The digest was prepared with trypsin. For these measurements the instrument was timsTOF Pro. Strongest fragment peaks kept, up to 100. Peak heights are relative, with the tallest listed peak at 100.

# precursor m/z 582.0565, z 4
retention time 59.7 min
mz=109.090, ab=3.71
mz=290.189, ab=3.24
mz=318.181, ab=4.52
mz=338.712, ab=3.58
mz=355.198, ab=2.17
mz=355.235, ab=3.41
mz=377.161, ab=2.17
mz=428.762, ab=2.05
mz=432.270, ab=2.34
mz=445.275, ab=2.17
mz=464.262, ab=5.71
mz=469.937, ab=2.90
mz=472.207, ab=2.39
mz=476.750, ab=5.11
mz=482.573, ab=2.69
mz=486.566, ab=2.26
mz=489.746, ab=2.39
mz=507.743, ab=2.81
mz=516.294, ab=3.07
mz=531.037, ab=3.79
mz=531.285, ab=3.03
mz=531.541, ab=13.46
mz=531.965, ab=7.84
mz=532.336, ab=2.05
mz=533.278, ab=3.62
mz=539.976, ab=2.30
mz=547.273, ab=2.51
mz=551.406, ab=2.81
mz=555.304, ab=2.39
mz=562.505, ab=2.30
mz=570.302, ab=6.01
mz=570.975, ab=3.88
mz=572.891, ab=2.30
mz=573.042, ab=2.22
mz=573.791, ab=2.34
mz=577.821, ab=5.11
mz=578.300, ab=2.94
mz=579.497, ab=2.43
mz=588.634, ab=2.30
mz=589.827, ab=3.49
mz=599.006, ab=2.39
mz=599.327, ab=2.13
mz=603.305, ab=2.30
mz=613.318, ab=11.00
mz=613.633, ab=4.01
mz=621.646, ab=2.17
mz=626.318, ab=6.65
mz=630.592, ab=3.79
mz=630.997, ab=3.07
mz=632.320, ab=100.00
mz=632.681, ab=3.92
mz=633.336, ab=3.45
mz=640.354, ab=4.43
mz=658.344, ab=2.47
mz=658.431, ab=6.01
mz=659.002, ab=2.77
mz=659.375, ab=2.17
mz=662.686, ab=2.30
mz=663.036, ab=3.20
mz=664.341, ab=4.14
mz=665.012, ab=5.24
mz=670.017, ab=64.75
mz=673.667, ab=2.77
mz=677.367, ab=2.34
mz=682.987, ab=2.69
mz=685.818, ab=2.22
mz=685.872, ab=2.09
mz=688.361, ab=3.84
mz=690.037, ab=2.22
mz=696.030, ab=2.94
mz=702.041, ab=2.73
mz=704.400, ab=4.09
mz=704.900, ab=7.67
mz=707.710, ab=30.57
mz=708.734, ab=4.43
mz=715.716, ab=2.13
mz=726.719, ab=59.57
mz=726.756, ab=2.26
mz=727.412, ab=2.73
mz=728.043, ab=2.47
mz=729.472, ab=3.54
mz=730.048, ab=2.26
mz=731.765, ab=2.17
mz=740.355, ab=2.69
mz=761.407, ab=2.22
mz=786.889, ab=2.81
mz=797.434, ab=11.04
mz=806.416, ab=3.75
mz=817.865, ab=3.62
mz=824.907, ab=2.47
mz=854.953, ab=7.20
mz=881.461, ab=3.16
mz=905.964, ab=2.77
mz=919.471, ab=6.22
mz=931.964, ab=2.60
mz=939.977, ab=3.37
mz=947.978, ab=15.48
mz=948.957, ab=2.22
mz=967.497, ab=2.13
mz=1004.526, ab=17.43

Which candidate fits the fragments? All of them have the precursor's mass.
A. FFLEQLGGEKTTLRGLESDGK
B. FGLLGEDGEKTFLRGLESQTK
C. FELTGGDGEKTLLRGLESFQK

(B)
b and y ions matched to peaks: 1 for A, 18 for B and 1 for C.

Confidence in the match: high, 99%
Identified fragments:
  290.19 a3
  318.18 b3
  469.94 y12+++
  516.29 y9++
  531.04 y19++++
  531.29 y19++++ 13C
  531.97 y14+++
  570.30 y15+++
  589.83 y10++
  599.33 b6-H2O
  613.32 y16+++
  632.32 y17+++
  640.35 y11++
  670.02 y18+++
  688.36 y6-NH3
  704.40 y12++
  707.71 y19+++
  726.72 y20+++
  797.43 y14++
  854.95 y15++
  919.47 y16++
  947.98 y17++
  1004.53 y18++